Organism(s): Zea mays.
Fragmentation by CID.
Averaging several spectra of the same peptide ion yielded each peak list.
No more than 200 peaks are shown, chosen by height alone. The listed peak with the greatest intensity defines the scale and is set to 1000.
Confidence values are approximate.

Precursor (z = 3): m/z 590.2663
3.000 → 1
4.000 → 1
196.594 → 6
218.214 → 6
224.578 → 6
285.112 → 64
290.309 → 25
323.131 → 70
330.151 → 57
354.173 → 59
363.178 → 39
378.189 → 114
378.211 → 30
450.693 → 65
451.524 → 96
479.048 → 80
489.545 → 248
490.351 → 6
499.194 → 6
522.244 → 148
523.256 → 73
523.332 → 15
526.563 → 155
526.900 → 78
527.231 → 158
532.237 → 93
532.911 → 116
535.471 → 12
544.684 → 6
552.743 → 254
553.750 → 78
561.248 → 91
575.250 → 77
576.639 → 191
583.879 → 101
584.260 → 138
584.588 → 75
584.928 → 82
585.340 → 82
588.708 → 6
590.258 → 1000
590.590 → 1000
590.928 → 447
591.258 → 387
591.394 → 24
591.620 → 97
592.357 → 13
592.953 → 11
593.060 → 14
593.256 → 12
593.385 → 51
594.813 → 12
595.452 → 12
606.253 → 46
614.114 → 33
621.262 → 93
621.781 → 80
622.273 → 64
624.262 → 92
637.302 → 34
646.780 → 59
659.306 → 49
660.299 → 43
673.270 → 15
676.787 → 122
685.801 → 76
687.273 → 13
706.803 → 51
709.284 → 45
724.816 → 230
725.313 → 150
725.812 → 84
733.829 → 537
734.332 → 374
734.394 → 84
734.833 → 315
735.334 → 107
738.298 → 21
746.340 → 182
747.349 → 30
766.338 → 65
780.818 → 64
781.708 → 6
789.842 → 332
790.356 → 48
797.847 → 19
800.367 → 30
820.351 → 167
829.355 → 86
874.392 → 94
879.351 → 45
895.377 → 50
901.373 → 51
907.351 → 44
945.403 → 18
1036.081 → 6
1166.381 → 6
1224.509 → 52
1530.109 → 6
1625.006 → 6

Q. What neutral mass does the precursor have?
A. Result 1767.777 Da; calc: (m/z − 1.00728) × 3.

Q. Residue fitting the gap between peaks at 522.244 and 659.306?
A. With a residue mass of 137.059, histidine (H) matches the gap of 137.062.

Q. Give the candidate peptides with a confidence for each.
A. SSQPQHETQSHGSGSSK - 99%

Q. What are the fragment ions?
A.
b3-H2O: 285.112
y7++: 330.151
int(QPQ): 354.173
int(PQH): 363.178
y4: 378.189
y14+++: 489.545
y6: 522.244
y6 13C: 523.256
y15+++: 532.237
y11++: 552.743
y16+++: 561.248
p-H2O+++: 584.260
p-H2O+++ 13C: 584.588
p-H2O+++ 13C2: 584.928
p+++: 590.258
p+++ 13C: 590.590
p+++ 13C2: 590.928
p+++ 13C3: 591.258
int(PQHET): 593.256
y12++: 621.262
b11++: 624.262
y7: 659.306
y7 13C: 660.299
y13-NH3++: 676.787
b13-H2O++: 687.273
b14++: 724.816
b14++ 13C: 725.313
b14++ 13C2: 725.812
y14++: 733.829
y14++ 13C: 734.332
y14++ 13C2: 734.833
y14++ 13C3: 735.334
y8: 746.340
y8 13C: 747.349
y15++: 797.847
y9: 874.392
b8: 895.377
y12-NH3: 1224.509